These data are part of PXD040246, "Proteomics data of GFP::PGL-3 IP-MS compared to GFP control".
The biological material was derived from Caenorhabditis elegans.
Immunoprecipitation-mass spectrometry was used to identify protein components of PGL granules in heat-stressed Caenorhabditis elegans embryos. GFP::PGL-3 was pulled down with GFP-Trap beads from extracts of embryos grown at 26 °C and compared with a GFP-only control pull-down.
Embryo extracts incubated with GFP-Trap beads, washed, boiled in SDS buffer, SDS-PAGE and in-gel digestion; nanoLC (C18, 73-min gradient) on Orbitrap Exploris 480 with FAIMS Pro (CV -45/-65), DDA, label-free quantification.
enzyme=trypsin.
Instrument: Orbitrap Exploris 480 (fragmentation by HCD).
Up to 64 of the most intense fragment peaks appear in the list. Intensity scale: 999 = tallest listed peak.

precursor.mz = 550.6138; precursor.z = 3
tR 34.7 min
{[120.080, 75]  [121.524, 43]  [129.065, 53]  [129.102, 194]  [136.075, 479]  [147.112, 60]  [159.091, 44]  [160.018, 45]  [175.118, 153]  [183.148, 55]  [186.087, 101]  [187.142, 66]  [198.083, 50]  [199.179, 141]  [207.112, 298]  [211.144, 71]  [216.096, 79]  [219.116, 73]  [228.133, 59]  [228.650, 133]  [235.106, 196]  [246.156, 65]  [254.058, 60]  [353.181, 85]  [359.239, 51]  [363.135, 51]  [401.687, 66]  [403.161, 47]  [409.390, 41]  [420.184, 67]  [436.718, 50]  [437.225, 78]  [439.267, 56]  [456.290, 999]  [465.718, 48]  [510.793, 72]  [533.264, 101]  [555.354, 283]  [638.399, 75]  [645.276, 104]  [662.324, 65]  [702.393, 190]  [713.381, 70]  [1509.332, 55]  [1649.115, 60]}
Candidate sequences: {"YAANIEASQM(ox)VPLAR": 0.99}
Modified residues: oxidation on M10
Chemical formula: C71H116N20O23S
Matched intensity: 70%
Bonds covered: 10 of 14
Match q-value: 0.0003
Protein's organism: Caenorhabditis elegans
Observed mass: 1648.820 Da
Residues the ladder does not order: Y1-A2, A3-N4, A7-Q9
Labelled peaks:
m/z 136.075: immonium Y
m/z 175.118: y1
m/z 183.148: int. PL-CO
m/z 186.087: int. AN
m/z 207.112: a2
m/z 211.144: int. PL
m/z 216.096: int. SQ
m/z 228.133: int. NI
m/z 228.650: y4^2+
m/z 235.106: b2
m/z 246.156: y2
m/z 359.239: y3
m/z 403.161: b4-NH3
m/z 420.184: b4
m/z 439.267: y4-NH3
m/z 456.290: y4
m/z 533.264: b5
m/z 555.354: y5
m/z 638.399: y6-CH4SO
m/z 645.276: b6-NH3
m/z 662.324: b6
m/z 702.393: y6